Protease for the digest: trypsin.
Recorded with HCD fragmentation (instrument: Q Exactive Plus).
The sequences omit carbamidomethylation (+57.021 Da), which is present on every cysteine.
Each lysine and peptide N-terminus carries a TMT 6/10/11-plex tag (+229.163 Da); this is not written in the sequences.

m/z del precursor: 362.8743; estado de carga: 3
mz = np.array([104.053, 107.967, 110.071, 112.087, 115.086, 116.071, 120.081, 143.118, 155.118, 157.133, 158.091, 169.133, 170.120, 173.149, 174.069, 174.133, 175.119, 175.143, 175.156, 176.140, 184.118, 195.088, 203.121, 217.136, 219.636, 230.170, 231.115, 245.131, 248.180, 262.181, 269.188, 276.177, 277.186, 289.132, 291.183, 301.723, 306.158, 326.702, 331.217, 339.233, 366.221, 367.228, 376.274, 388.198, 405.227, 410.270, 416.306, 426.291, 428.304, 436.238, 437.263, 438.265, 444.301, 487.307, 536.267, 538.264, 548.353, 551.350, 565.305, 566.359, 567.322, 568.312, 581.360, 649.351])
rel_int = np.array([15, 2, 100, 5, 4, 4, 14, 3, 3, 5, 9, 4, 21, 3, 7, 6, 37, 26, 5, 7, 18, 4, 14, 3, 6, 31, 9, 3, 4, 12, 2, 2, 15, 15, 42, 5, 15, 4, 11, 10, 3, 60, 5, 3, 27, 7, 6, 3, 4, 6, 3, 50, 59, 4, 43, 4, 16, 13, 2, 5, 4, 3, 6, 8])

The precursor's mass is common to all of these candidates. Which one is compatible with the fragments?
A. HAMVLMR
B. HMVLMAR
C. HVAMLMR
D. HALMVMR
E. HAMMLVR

(D)
Ion types: b and y; matched: 7 for A, 3 for B, 4 for C, 11 for D and 6 for E.

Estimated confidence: confident
Assigned peaks: 175.119 -> y1 +R | 306.158 -> y2 +M | 405.227 -> y3 +V | 536.267 -> y4 +M | 649.351 -> y5 +L | 367.228 -> b1 +H | 184.118 -> b1++ | 438.265 -> b2 +A | 219.636 -> b2++ | 551.350 -> b3 +L | 276.177 -> b3++ | 158.091 -> y1-NH3 | 289.132 -> y2-NH3 | 388.198 -> y3-NH3 | 339.233 -> a1 | 410.270 -> a2 | 203.121 -> int. MV-CO | 217.136 -> int. LM-CO | 231.115 -> int. MV | 245.131 -> int. LM | 104.053 -> imm(M) | 110.071 -> imm(H) | 112.087 -> imm(R-NH3) | 230.170 -> intact tag